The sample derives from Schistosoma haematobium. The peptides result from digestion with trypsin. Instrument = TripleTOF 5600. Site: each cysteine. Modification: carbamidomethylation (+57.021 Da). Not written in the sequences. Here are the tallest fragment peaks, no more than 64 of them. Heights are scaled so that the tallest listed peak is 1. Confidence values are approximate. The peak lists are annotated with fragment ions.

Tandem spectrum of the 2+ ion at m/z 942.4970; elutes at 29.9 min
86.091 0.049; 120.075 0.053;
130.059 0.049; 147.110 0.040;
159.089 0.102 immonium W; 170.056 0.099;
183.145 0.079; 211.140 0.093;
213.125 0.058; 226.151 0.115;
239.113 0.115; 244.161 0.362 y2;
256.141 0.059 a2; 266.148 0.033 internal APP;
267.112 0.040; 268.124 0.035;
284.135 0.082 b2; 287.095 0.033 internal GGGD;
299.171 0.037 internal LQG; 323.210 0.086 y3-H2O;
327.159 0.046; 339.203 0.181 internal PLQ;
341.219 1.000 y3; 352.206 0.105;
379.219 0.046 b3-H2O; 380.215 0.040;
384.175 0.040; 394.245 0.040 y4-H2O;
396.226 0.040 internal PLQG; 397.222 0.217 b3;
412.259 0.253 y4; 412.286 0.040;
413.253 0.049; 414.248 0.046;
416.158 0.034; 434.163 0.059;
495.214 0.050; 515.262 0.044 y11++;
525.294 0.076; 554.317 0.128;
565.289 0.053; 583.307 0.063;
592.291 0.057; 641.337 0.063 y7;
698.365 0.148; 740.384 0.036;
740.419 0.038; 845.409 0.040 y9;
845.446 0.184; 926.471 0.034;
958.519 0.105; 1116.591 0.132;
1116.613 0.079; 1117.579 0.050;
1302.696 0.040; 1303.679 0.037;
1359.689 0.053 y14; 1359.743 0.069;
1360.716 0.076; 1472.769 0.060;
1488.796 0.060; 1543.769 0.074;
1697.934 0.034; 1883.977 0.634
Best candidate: WPLQGWSAIFGGGDAPPK, 99%
PTMs: none
Calculated mass: 1882.9366 Da
Error: +22.7 ppm
Share of listed intensity explained: 43%
Bond coverage: 9 of 17
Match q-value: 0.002
From protein: glutathione transferase (GSTM4_1, A0A922LED1)
Residues: 201-218
Observed mass: 1882.979 Da
Order taken from the database: W1-P2, G5-S7, A8-I9, F10-G11, G12-D14, P17-K18